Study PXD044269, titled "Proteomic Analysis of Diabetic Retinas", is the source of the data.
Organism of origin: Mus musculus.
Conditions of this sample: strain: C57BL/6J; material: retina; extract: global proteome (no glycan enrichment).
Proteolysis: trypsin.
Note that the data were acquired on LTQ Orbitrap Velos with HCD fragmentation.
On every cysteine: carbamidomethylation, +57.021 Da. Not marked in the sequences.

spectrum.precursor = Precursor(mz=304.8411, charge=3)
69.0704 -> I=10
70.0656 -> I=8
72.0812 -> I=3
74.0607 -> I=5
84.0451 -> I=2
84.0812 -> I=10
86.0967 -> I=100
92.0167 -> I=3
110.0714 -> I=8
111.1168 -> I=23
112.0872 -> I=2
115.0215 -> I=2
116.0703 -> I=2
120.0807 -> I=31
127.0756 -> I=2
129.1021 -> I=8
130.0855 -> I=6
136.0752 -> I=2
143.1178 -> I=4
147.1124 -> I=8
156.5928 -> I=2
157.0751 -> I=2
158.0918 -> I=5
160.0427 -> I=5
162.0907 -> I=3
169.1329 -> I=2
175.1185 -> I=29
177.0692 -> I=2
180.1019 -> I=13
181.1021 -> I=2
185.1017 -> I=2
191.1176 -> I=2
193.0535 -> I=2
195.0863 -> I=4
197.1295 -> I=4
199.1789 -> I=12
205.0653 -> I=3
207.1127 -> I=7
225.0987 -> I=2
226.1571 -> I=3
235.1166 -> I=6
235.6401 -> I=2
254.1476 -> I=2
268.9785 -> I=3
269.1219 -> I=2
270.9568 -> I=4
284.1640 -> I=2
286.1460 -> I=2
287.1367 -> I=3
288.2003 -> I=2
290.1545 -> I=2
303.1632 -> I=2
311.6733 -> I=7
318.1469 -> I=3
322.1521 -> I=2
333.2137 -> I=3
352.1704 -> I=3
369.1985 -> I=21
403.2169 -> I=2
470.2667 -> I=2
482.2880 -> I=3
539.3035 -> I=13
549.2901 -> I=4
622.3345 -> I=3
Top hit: LIM[+15.9949]GIGHR
Confidence: high
Mods: oxidation on M3
Elemental formula: C39H69N13O10S
Calculated mass: 911.5011 Da
Share of listed intensity explained: 48%
Backbone bonds with an ion: 5 of 7
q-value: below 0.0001
Matched peaks: 86.0967 is L/I immonium; 175.1185 is y1; 369.1985 is y3; 539.3035 is y5; 199.1789 is a2; 110.0714 is H immonium; 158.0918 is y1-NH3; 195.0863 is internal GH; 352.1704 is y3-NH3; 482.2880 is y4; 205.0653 is internal M[+15.9949]G; 318.1469 is internal IM[+15.9949]G; 112.0872 is R-NH3 immonium; 185.1017 is y3^2+; 177.0692 is internal M[+15.9949]G-CO; 156.5928 is y2^2+